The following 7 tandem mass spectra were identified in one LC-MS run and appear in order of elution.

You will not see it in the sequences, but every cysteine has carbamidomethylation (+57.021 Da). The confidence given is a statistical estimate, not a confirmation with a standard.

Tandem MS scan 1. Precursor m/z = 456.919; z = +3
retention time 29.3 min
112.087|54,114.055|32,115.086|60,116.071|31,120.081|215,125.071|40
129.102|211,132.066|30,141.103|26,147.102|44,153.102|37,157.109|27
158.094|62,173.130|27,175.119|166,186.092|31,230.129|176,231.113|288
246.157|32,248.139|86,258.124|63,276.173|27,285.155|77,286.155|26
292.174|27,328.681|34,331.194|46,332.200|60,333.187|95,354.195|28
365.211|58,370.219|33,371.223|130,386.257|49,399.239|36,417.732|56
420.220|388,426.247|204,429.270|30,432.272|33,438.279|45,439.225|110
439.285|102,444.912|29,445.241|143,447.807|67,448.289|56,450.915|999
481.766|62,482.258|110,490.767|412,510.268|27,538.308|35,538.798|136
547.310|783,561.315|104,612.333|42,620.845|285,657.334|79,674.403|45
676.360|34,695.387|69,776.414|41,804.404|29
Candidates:
1. QFLERFKSSAR, probability 99%
Share of listed intensity explained: 68% | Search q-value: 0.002 | Neutral mass: 1367.735 Da
Peak identities:
mz,ion
112.09,imm. R-NH3
120.08,imm. F
157.11,y1-H2O
158.09,y1-NH3
175.12,y1
246.16,y2
248.14,a2
258.12,b2-H2O
276.17,FK internal
328.68,b5-H2O²⁺
333.19,y3
365.21,y9³⁺
399.24,LER internal
417.73,y7-NH3²⁺
420.22,y4
426.25,y7²⁺
432.27,RFK internal
450.92,precursor-H2O³⁺
481.77,y8-H2O²⁺
482.26,y8-NH3²⁺
490.77,y8²⁺
510.27,b8-NH3²⁺
538.31,y9-H2O²⁺
538.80,y9-NH3²⁺
547.31,y9²⁺
561.32,ERFK internal
612.33,y10-NH3²⁺
620.85,y10²⁺
657.33,b5-NH3
695.39,y6
804.40,b6-NH3

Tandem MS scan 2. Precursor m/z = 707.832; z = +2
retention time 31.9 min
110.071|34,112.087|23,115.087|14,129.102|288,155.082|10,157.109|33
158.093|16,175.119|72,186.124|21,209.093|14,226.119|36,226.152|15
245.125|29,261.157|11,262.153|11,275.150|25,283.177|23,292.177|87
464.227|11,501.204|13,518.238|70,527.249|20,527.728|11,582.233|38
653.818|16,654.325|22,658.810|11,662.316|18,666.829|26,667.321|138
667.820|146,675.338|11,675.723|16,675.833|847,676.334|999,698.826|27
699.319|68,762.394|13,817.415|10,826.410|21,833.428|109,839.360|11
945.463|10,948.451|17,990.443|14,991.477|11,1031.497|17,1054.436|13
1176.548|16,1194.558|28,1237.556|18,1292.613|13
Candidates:
1. RYM[Oxidation]DAWNTVSR, probability 90%
Share of listed intensity explained: 72% | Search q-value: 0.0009 | Neutral mass: 1413.649 Da
Peak identities:
mz,ion
112.09,imm. R-NH3
157.11,y1-H2O
158.09,y1-NH3
175.12,y1
245.13,y2-NH3
262.15,y2
292.18,a2
518.24,b4-CH4SO
527.73,b8²⁺
582.23,b4
675.83,precursor-CH4SO²⁺
676.33,precursor-CH4SO²⁺ M+1
698.83,precursor-H2O²⁺
699.32,precursor-NH3²⁺
762.39,y6
833.43,y7
839.36,b6
948.45,y8
990.44,b8-CH4SO
1031.50,y9-CH4SO
1054.44,b8
1176.55,b10-CH4SO
1194.56,y10-CH4SO

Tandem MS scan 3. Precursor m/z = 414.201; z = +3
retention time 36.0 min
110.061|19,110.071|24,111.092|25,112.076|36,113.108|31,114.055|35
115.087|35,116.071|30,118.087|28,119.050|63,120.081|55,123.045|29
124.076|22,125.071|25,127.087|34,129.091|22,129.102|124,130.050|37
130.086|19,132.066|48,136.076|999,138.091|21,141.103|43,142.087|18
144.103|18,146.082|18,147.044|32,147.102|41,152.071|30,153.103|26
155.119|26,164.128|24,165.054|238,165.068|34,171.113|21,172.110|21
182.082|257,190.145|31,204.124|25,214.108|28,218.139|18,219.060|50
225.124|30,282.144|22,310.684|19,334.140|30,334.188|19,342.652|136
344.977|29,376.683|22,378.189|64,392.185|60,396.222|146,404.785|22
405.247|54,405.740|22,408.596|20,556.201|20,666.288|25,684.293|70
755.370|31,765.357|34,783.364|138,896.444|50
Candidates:
1. KSDHTDVLYY, probability 90%
Share of listed intensity explained: 49% | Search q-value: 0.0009 | Neutral mass: 1239.581 Da
Peak identities:
mz,ion
110.07,imm. H
136.08,imm. Y
182.08,y1
334.14,b6-NH3²⁺
342.65,b6²⁺
392.19,b7²⁺
666.29,b6-H2O
684.29,b6
755.37,y6-H2O
765.36,b7-H2O
783.36,b7
896.44,b8

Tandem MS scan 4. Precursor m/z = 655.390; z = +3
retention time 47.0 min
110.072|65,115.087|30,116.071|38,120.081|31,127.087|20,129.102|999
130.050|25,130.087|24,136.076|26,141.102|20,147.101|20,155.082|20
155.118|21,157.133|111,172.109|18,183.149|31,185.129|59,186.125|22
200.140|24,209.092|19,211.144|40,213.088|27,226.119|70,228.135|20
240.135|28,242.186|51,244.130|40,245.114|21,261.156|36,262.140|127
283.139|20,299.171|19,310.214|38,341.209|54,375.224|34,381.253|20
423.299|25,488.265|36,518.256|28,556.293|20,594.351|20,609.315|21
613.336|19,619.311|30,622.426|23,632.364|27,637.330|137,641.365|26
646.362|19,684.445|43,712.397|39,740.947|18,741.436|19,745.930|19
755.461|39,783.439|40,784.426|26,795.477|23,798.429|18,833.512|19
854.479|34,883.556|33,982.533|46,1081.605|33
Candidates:
1. ALNGKEVAAQVKAPLVLKD, probability 99%
Share of listed intensity explained: 28% | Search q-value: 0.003 | Neutral mass: 1963.148 Da
Peak identities:
mz,ion
157.13,a2
185.13,b2
244.13,y2-H2O
245.11,y2-NH3
262.14,y2
299.17,b3
310.21,PLV internal
375.22,y3
381.25,APLV internal
423.30,PLVL internal
613.34,b6
632.36,b13-NH3²⁺
712.40,b7
740.95,y14²⁺
745.93,b15²⁺
755.46,y7
783.44,b8
795.48,b16²⁺
833.51,y16²⁺
854.48,b9
883.56,y8
982.53,b10
1081.61,b11

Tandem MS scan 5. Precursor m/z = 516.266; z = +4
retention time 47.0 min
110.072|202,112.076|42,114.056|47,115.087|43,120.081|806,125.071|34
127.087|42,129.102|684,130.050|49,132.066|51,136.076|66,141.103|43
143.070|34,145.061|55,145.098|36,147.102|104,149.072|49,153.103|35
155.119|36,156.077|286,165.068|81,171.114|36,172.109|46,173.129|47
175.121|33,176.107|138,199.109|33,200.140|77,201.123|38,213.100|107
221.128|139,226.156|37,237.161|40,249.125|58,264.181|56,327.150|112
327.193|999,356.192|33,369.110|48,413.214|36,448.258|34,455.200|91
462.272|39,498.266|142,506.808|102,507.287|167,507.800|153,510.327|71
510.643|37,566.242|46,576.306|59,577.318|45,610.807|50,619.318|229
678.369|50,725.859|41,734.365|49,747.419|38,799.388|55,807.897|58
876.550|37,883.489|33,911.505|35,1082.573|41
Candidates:
1. FTAKFTEPSRILSEGANGH, probability 90%
Share of listed intensity explained: 36% | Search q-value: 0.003 | Neutral mass: 2061.035 Da
Peak identities:
mz,ion
110.07,imm. H
120.08,imm. F
156.08,y1
213.10,y2
221.13,a2
249.13,b2
413.21,b7²⁺
448.26,b4
455.20,y5
566.24,y6-H2O
577.32,b5-H2O
610.81,y12-NH3²⁺
619.32,y12²⁺
678.37,b6-H2O
725.86,y14-NH3²⁺
734.37,y14²⁺
799.39,y15-NH3²⁺
807.90,y15²⁺

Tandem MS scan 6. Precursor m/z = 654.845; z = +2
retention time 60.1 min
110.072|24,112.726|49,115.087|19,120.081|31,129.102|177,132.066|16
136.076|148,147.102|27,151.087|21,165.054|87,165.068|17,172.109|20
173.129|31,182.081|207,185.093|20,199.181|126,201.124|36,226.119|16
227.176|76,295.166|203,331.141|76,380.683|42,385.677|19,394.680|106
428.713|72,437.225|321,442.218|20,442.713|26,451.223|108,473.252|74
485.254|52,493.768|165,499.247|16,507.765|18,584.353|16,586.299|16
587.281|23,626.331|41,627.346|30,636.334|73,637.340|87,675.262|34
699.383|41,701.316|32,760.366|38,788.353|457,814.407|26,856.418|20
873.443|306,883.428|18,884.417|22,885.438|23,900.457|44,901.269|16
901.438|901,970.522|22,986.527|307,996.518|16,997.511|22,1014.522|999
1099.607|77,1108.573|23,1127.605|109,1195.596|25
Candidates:
1. LSDDRSNILIY, probability 99%
Share of listed intensity explained: 70% | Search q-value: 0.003 | Neutral mass: 1307.675 Da
Peak identities:
mz,ion
136.08,imm. Y
173.13,a2
182.08,y1
199.18,IL-CO internal
201.12,b2
227.18,IL internal
295.17,y2
385.68,b7-H2O²⁺
394.68,b7²⁺
442.22,b8-H2O²⁺
442.71,b8-NH3²⁺
451.22,b8²⁺
499.25,b9-NH3²⁺
507.77,b9²⁺
587.28,b5
788.35,b7
873.44,a8
883.43,b8-H2O
884.42,b8-NH3
901.44,b8
986.53,a9
996.52,b9-H2O
1014.52,b9
1099.61,a10
1108.57,y9
1127.61,b10
1195.60,y10

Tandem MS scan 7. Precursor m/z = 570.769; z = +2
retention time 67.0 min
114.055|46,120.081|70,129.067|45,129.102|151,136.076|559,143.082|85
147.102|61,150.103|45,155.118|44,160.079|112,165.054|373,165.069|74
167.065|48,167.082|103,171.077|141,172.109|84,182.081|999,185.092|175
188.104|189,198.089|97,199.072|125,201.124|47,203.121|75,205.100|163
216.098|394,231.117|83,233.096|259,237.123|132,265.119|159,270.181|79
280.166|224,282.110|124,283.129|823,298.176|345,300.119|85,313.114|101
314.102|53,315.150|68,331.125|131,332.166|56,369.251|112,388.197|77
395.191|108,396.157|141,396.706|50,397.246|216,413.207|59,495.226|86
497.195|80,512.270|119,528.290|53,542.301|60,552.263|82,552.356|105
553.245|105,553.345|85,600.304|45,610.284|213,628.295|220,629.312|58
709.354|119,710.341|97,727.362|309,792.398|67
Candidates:
1. NTDPSIVMTY, probability 99%
Share of listed intensity explained: 73% | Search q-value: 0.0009 | Neutral mass: 1139.523 Da
Peak identities:
mz,ion
136.08,imm. Y
167.08,PS-H2O internal
182.08,y1
185.09,PS internal
188.10,a2
198.09,b2-H2O
199.07,b2-NH3
201.12,SI internal
203.12,VM-CO internal
205.10,MT-CO internal
216.10,b2
231.12,VM internal
233.10,MT internal
265.12,y2-H2O
280.17,PSI-H2O internal
282.11,DPS-H2O internal
283.13,y2
298.18,PSI internal
300.12,DPS internal
313.11,b3-H2O
314.10,b3-NH3
331.13,b3
332.17,VMT internal
396.16,y3-H2O
397.25,PSIV internal
413.21,DPSI internal
495.23,y4-H2O
497.20,b5-H2O
528.29,PSIVM internal
600.30,a6
610.28,b6-H2O
628.30,b6
709.35,b7-H2O
710.34,b7-NH3
727.36,b7
792.40,y7-H2O

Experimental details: The origin of the sample is Homo sapiens. Cell pellets lysed in CHAPS buffer; HLA-I complexes immunoprecipitated with W6/32 on magnetic protein A beads; acid elution, C18 cleanup, stepwise acetonitrile fractions pooled into three pools; nanoLC C18 90-min gradient, Orbitrap Exploris 480 DDA, HCD. The sample: strain: BT245; material: cells; genotype: H3K27M mutant (parental); health: diffuse midline glioma, H3K27-altered; treatment: untreated; medium: tumour stem medium; extract: HLA class I immunoprecipitation (W6/32). No digest: the peptides were measured without adding a protease. Instrument: Orbitrap Exploris 480, HCD.